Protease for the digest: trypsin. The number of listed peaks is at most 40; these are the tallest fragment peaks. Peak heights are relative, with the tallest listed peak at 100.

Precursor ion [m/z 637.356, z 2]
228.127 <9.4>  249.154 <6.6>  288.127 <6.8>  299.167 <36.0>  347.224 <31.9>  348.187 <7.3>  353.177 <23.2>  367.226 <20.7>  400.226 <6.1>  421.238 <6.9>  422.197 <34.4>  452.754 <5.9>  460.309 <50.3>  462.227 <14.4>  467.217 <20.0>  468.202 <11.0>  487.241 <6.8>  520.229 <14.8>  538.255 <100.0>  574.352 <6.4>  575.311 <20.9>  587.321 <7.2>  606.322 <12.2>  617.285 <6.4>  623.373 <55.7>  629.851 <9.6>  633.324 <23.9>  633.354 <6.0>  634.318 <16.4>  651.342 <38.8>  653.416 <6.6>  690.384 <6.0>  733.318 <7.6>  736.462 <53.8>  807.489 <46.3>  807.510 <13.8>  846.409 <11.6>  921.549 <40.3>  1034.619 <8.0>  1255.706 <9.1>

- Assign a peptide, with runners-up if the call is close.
  - (pyro)-QQLNALYIISK [very strong]

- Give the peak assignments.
  b5 = 538.255, y5 = 623.373, y6 = 736.462, y4 = 460.309, y7 = 807.489, y8 = 921.549, b6 = 651.342, internal LNA = 299.167, y3 = 347.224, b6-H2O = 633.324, b3 = 353.177, b4 = 467.217, b6-NH3 = 634.318, y9 = 1034.619, internal ALY = 348.187, y8-NH3^2 = 452.754